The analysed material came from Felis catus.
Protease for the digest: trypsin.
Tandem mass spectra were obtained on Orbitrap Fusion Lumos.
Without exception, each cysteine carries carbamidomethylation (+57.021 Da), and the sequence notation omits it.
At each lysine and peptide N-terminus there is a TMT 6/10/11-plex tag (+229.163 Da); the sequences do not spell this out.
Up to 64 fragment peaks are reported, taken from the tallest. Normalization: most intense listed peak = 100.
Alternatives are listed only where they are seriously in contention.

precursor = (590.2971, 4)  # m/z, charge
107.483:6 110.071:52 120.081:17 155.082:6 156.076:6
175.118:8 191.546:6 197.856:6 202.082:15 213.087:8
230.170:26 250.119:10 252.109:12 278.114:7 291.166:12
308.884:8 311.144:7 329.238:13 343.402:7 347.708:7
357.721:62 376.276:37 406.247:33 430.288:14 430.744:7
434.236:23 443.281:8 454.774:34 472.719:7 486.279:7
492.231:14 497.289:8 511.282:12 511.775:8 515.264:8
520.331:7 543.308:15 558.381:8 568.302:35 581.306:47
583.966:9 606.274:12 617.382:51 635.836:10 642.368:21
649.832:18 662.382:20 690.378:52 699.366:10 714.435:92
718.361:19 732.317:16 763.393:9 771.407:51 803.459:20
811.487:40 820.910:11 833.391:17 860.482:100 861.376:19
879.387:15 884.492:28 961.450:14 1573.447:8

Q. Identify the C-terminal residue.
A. Arginine, R.

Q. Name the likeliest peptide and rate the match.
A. VTPDELHNYVQN[Deamidated]HFTSAR (high)

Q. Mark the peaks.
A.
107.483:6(?) 110.071:52(Imm-H) 120.081:17(Imm-F) 155.082:6(?) 156.076:6(?)
175.118:8(y(1)) 191.546:6(?) 197.856:6(?) 202.082:15(?) 213.087:8(?)
230.170:26(intact tag) 250.119:10(?) 252.109:12(?) 278.114:7(?) 291.166:12(?)
308.884:8(?) 311.144:7(?) 329.238:13(b(1)) 343.402:7(?) 347.708:7(?)
357.721:62(?) 376.276:37(?) 406.247:33(?) 430.288:14(b(2)) 430.744:7(?)
434.236:23(y(4)) 443.281:8(?) 454.774:34(?) 472.719:7(y(8)-NH3^2+) 486.279:7(?)
492.231:14(y(12)^3+) 497.289:8(?) 511.282:12(b(7)^2+) 511.775:8(?) 515.264:8(?)
520.331:7(?) 543.308:15(?) 558.381:8(?) 568.302:35(b(8)^2+) 581.306:47(y(5))
583.966:9(?) 606.274:12(?) 617.382:51(?) 635.836:10(?) 642.368:21(b(4))
649.832:18(b(9)^2+) 662.382:20(?) 690.378:52(?) 699.366:10(b(10)^2+) 714.435:92(?)
718.361:19(y(6)) 732.317:16(?) 763.393:9(b(11)^2+) 771.407:51(b(5)) 803.459:20(?)
811.487:40(?) 820.910:11(b(12)^2+) 833.391:17(y(7)) 860.482:100(?) 861.376:19(?)
879.387:15(?) 884.492:28(b(6)) 961.450:14(y(8)) 1573.447:8(?)